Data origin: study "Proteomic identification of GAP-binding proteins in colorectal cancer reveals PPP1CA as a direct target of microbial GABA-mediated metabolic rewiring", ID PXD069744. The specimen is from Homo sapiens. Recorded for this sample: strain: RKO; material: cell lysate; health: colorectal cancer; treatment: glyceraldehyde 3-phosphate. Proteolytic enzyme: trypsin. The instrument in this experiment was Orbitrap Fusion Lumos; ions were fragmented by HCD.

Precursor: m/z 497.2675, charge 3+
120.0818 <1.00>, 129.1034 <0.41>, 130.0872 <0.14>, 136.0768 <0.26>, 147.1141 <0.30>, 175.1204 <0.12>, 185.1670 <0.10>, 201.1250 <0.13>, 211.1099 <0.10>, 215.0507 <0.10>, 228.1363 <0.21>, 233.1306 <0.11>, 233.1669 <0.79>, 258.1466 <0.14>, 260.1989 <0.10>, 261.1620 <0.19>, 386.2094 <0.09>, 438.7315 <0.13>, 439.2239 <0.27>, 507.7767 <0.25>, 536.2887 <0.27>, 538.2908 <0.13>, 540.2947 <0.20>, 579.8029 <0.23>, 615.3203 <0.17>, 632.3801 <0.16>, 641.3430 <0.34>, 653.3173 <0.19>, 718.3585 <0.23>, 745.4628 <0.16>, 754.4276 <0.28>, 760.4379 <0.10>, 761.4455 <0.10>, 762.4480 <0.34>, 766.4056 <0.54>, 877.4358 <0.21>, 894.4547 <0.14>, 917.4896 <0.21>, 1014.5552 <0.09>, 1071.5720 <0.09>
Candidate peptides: {"FLASGPYLTHQQK": 0.99}
Mods: none
Molecular formula: C69H104N18O19
Error: +5.5 ppm
Protein: NADH dehydrogenase [ubiquinone] 1 beta subcomplex subunit 9 (NDUFB9, Q9Y6M9)
Organism: Homo sapiens
Precursor neutral mass: 1488.781 Da
Peptide ends: one end was not made by the enzyme
Order not fixed by the main ion series: F1-L2, H10-Q12
Peaks accounted for: 120.0818 [imm. F], 129.1034 [y1-H2O], 130.0872 [y1-NH3], 136.0768 [imm. Y], 147.1141 [y1], 233.1669 [a2], 258.1466 [y2-NH3], 261.1620 [b2], 386.2094 [y3-NH3], 507.7767 [y8^2], 536.2887 [y9^2], 540.2947 [y4], 579.8029 [y10^2], 615.3203 [y11^2], 641.3430 [y5], 718.3585 [b7-H2O], 754.4276 [y6], 917.4896 [y7], 1014.5552 [y8], 1071.5720 [y9]